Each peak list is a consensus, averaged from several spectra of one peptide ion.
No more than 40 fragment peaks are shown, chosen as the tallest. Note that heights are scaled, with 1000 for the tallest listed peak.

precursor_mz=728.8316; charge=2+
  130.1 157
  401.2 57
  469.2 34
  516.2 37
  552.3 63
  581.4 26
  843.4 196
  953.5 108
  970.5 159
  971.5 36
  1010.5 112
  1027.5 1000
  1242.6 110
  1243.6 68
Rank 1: VDSQGQMC[Carbamidomethyl]GSIFK
Confidence: 0.90
Formula: C60H97N17O21S2; Theoretical neutral mass: 1455.6486 Da; Share of listed intensity explained: 82%; Bonds covered: 3 of 12; Residues whose order the peaks leave open: V1-D2, S3-Q4, Q6-K13
Fragment annotation:
  130.1 157 (y_1-NH3)
  401.2 57 (?)
  469.2 34 (b_5-H2O)
  516.2 37 (?)
  552.3 63 (?)
  581.4 26 (?)
  843.4 196 (?)
  953.5 108 (y_8-NH3)
  970.5 159 (y_8)
  971.5 36 (y_8 iso1)
  1010.5 112 (y_9-NH3)
  1027.5 1000 (y_9)
  1242.6 110 (y_11)
  1243.6 68 (y_11 iso1)

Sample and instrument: The sample is from Zea mays. Fragmentation = HCD. Fragments were measured at unit resolution, so match them within 0.5 m/z.